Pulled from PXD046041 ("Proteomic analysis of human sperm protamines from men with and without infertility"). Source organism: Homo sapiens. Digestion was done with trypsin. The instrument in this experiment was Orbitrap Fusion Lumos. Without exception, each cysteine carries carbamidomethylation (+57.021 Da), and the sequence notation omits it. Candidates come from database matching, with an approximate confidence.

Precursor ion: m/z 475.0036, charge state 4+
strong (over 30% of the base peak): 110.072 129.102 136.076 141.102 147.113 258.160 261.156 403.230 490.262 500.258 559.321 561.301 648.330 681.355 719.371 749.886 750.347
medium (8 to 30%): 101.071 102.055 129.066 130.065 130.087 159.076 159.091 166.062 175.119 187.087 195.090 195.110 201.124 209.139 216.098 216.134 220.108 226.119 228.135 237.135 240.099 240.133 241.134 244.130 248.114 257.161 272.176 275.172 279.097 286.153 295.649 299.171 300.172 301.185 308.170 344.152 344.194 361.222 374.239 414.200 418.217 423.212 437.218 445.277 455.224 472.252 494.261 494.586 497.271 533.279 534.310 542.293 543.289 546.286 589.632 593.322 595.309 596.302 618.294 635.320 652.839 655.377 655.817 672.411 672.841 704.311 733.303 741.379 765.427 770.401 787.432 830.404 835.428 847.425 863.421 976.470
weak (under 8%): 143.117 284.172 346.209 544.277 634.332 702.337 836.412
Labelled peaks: 147.11 [y1 +K]; 275.17 [y2 +Q]; 346.21 [y3 +A]; 403.23 [y4 +G]; 490.26 [y5 +S]; 561.30 [y6 +A]; 648.33 [y7 +S]; 719.37 [y8 +A]; 847.43 [y9 +Q]; 976.47 [y10 +E]; 596.30 [y12^2 +SK]; 652.84 [y13^2 +L]; 681.36 [y14^2 +G]; 749.89 [y15^2 +H]; 500.26 [y15^3]; 533.28 [y16^3 +V]; 595.31 [y17^3 +W]; 300.17 [b2 +LW]; 593.32 [b5 +VHG]; 129.10 [y1-H2O]; 130.09 [y1-NH3]; 257.16 [y2-H2O]; 472.25 [y5-H2O]; 543.29 [y6-H2O]; 544.28 [y6-NH3]; 702.34 [y8-NH3]; 830.40 [y9-NH3]; 672.84 [y14-NH3^2]; 741.38 [y15-NH3^2]; 272.18 [a2]; 129.07 [internal-GA]; 159.08 [internal-AS]; 195.09 [internal-HG]; 201.12 [internal-LS]; 209.14 [internal-VH-CO]; 216.10 [internal-ASG]; 216.13 [internal-SK]; 237.14 [internal-VH]; 258.16 [internal-WV-CO]; 286.15 [internal-WV]; 308.17 [internal-HGL]; 423.21 [internal-WVH]; 101.07 [imm(Q)]; 102.06 [imm(E)]; 110.07 [imm(H)]; 159.09 [imm(W)]
Peptide call: LWVHGLSKEQASASGAQK (confident, 99%)
PTMs: none
Mass error: -0.0 ppm
Matched intensity: 56%
Backbone bonds with an ion: 16 of 17
Organism: Homo sapiens
Residues the ladder does not order: S7-K8